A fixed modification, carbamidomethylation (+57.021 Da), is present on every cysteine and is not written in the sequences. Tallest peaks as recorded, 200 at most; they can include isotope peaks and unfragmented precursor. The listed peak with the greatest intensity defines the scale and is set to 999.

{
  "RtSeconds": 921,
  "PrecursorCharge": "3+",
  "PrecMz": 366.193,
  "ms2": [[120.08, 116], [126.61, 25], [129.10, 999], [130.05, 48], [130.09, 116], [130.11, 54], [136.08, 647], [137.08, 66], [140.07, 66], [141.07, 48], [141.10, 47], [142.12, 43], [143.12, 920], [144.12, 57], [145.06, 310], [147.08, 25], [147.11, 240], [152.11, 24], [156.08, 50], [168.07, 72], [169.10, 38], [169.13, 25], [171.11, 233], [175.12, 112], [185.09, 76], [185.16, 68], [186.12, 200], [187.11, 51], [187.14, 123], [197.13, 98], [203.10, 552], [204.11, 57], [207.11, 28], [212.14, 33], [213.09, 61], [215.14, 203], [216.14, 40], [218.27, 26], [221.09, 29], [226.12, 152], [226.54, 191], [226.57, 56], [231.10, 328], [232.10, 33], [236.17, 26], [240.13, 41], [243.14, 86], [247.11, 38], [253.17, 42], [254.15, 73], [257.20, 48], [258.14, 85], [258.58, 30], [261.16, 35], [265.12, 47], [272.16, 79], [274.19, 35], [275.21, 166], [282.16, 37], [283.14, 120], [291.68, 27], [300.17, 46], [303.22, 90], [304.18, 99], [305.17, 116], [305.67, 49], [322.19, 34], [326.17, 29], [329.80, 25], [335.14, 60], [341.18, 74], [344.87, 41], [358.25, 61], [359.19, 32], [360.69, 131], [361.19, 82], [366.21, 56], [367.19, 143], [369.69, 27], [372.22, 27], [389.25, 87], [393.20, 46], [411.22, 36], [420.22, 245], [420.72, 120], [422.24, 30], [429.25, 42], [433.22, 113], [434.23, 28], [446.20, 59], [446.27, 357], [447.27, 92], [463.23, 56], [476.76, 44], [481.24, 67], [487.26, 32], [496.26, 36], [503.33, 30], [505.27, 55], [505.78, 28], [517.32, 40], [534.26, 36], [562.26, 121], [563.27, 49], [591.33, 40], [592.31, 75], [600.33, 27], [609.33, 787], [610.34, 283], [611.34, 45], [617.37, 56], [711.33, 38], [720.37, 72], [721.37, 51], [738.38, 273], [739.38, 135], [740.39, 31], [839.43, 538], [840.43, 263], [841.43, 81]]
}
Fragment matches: 147.11 y1 +K, 275.21 y2 +K, 389.25 y3 +N, 446.27 y4 +G, 609.33 y5 +Y, 305.17 y5++, 738.38 y6 +E, 369.69 y6++, 839.43 y7 +T, 420.22 y7++, 476.76 y8++ +I, 505.27 y9++ +G, 145.06 b2 +SG, 258.14 b3 +I, 359.19 b4 +T, 129.10 y1-H2O, 130.09 y1-NH3, 257.20 y2-H2O, 372.22 y3-NH3, 429.25 y4-NH3, 592.31 y5-NH3, 720.37 y6-H2O, 360.69 y6-H2O++, 496.26 y9-H2O++, 240.13 b3-H2O, 341.18 b4-H2O, 254.15 int GIT-H2O, 272.16 int GIT, 300.17 int GNK, 335.14 int YGN, 463.23 int YGNK, 136.08 imm(Y), 130.11 y1-H2O 13C, 137.08 imm(Y) 13C, 305.67 y5++ 13C, 361.19 y6-H2O++ 13C, 420.72 y7++ 13C, 447.27 y4 13C, 610.34 y5 13C, 611.34 y5 13C2, 721.37 y6-H2O 13C, 739.38 y6 13C, 740.39 y6 13C2, 840.43 y7 13C, 841.43 y7 13C2
Call: SGITEYGNKK [near certain, 99%]
PTMs: none | Monoisotopic mass: 1095.5560 Da | Explained intensity: 54% | Cleavages seen: 9 of 9 | Measured neutral mass: 1095.557 Da | Order not fixed by the main ion series: none

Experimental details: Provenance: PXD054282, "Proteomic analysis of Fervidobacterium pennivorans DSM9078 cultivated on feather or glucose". Sample origin: Fervidobacterium pennivorans DSM 9078. Enzyme: trypsin. Mass spectrometer used: Orbitrap Exploris 480.